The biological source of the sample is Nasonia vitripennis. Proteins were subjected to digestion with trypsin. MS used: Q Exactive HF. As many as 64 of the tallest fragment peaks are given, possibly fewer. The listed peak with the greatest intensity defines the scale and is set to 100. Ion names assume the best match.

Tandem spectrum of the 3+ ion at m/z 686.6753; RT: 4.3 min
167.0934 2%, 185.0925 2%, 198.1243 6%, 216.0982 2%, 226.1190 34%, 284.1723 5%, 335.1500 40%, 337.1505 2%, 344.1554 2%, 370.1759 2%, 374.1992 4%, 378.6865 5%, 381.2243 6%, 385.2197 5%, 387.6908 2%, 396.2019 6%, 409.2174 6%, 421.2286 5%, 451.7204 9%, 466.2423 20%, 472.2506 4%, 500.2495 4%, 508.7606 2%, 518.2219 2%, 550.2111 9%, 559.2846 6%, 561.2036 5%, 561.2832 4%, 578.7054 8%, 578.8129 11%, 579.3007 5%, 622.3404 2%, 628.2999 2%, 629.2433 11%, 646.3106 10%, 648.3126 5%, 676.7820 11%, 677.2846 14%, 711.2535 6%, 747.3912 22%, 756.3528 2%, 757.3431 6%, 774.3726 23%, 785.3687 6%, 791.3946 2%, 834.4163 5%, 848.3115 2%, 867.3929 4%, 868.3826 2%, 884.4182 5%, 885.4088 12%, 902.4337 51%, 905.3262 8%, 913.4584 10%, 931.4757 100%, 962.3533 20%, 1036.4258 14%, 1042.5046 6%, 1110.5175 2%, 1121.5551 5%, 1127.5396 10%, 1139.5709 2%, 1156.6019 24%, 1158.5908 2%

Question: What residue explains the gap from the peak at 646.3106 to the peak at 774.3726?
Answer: Gap of 128.0620 observed, consistent with residue mass 128.0586 for glutamine (Q).

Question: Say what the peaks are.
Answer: 284.1723 [y_2]; 421.2286 [y_3]; 747.3912 [y_6]; 374.1992 [y_6 2+]; 834.4163 [y_7]; 931.4757 [y_8]; 466.2423 [y_8 2+]; 385.2197 [b_3]; 472.2506 [b_4]; 559.2846 [b_5]; 646.3106 [b_6]; 774.3726 [b_7]; 387.6908 [b_7 2+]; 902.4337 [b_8]; 451.7204 [b_8 2+]; 500.2495 [b_9 2+]; 1127.5396 [b_10]; 913.4584 [y_8-H2O]; 1042.5046 [y_9-NH3]; 1139.5709 [y_10-NH3]; 785.3687 [y_14-NH3 2+]; 628.2999 [b_6-H2O]; 757.3431 [b_7-NH3]; 378.6865 [b_7-H2O 2+]; 884.4182 [b_8-H2O]; 885.4088 [b_8-NH3]; 1110.5175 [b_10-NH3]; 185.0925 [internal PS]; 198.1243 [internal QP-CO]; 216.0982 [internal QS]; 226.1190 [internal QP]; 344.1554 [internal QQS]; 648.3126 [internal PSPTQH]

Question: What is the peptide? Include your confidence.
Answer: KQQSSSQQPQPSPTQHHK
Probability correct: 99%
Lower-ranked matches: none